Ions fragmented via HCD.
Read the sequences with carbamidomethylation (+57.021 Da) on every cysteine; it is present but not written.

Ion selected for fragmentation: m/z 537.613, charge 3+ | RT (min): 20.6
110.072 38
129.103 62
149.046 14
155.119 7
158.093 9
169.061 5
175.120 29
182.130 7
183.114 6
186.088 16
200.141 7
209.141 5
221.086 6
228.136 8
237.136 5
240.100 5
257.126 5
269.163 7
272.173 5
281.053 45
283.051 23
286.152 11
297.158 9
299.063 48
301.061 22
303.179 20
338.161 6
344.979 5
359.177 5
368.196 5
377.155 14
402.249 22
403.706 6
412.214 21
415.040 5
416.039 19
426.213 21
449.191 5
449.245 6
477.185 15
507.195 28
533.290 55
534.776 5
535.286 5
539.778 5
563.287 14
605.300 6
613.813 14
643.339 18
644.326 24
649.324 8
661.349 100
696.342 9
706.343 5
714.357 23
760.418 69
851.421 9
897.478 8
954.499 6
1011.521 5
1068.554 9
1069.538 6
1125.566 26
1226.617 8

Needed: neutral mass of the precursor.
1609.817 Da, obtained as 3 × (m/z − 1.00728).

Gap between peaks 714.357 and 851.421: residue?
Spacing 137.064 -> histidine (H), residue mass 137.059.

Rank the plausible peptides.
KANATGGGGHVQMVQR [very strong]

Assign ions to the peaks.
immonium H (110.072); y1-NH3 (158.093); y1 (175.120); b2-H2O (182.130); b2-NH3 (183.114); int. AN (186.088); b2 (200.141); int. HV-CO (209.141); int. VQ (228.136); int. HV (237.136); int. ANA (257.126); y2-NH3 (286.152); b3-NH3 (297.158); y2 (303.179); int. VQM (359.177); b4-NH3 (368.196); y3 (402.249); b10++ (426.213); y7++ (449.245); y4 (533.290); y10++ (534.776); b12++ (539.778); y11++ (563.287); b13++ (605.300); y12++ (613.813); y5-NH3 (644.326); y13++ (649.324); y5 (661.349); b9-H2O (696.342); b9 (714.357); y6 (760.418); b10 (851.421); y7 (897.478); y8 (954.499); y9 (1011.521); y10 (1068.554); y11 (1125.566); y12 (1226.617)

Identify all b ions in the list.
b2, b9, b10, b12 and b13.

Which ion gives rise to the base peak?
m/z 661.349 is y5: the last 5 residues (QMVQR), charge 1+.

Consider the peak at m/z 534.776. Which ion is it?
That peak, m/z 534.776, is y10++: the last 10 residues (GGGHVQMVQR), charge 2+.